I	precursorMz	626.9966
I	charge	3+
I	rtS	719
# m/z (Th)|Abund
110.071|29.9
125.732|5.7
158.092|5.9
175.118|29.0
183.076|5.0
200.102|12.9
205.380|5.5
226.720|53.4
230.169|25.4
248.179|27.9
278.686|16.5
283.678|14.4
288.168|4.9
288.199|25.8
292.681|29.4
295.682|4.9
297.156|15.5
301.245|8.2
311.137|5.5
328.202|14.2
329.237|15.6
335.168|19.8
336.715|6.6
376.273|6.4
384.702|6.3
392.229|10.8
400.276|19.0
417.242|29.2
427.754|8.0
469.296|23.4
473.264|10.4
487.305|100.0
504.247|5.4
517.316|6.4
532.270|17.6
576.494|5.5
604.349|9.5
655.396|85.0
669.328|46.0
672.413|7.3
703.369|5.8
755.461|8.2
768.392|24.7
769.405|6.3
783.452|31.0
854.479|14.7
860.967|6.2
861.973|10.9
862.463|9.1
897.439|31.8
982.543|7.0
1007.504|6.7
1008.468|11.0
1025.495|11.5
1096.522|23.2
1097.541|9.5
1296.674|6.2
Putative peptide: [TMT6plex]-VASPAQAQEVHDELR [secure]
Modifications: a TMT 6/10/11-plex tag on the N-terminus | Molecular formula: C77[13C]4H132N23[15N]O27 | Calculated mass: 1877.9798 Da | Precursor mass error: -6.3 ppm | Intensity explained: 70% | Backbone bonds with an ion: 13 of 14 | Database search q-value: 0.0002 | Source protein: Triosephosphate isomerase, cytosolic (CTIMC, P48491) | Position in protein: 176-190 | Protein's organism: Arabidopsis thaliana | Measured neutral mass: 1877.968 Da
Annotated peaks:
110.07: imm(H)
158.09: y1-NH3
175.12: y1
200.10: int AQ
230.17: tag ion
288.20: y2
297.16: int PAQ
301.25: a1
329.24: b1
335.17: y5^2+
384.70: y6^2+
400.28: b2
417.24: y3
469.30: b3-H2O
487.31: b3
504.25: y8-H2O^2+
532.27: y4
655.40: b5
669.33: y5
755.46: a6
768.39: y6
769.41: y6 M+1
783.45: b6
854.48: b7
897.44: y7
982.54: b8
1008.47: y8-NH3
1025.50: y8
1096.52: y9
1097.54: y9 M+1

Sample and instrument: Organism(s): Arabidopsis thaliana. Peptides were generated by digestion with trypsin. Instrument = Q Exactive; fragmentation = HCD.